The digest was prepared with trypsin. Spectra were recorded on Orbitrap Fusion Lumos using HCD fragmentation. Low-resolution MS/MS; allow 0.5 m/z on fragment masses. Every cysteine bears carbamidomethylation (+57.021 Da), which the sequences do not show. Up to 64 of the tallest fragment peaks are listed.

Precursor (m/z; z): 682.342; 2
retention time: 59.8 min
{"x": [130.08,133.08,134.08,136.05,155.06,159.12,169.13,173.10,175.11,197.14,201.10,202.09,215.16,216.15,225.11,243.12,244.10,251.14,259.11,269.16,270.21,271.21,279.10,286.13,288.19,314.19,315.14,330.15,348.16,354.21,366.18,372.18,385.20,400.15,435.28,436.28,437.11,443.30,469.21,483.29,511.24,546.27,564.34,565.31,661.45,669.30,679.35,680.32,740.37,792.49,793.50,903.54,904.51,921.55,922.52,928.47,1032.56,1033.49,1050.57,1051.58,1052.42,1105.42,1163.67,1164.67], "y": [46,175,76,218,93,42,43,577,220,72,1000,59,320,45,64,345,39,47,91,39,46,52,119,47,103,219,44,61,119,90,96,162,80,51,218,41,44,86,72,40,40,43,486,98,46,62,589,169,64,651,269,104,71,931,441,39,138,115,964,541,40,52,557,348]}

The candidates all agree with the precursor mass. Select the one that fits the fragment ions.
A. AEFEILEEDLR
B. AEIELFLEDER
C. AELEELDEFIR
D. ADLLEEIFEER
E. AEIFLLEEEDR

C
Matched b and y ions stand at 6 for A, 8 for B, 12 for C, 1 for D and 6 for E.

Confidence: 99%
Matched peaks: [(173.10, "a2+"), (175.11, "y1+"), (201.10, "b2+"), (270.21, "y2-H2O+"), (271.21, "y2-NH3+"), (286.13, "a3+"), (288.19, "y2+"), (314.19, "b3+"), (435.28, "y3+"), (436.28, "y3+ M+1"), (443.30, "b4+"), (546.27, "y4-H2O+"), (564.34, "y4+"), (565.31, "y4+ M+1"), (661.45, "y5-H2O+"), (679.35, "y5+"), (680.32, "y5+ M+1"), (792.49, "y6+"), (793.50, "y6+ M+1"), (903.54, "y7-H2O+"), (921.55, "y7+"), (922.52, "y7+ M+1"), (1032.56, "y8-H2O+"), (1050.57, "y8+"), (1051.58, "y8+ M+1"), (1163.67, "y9+"), (1164.67, "y9+ M+1")]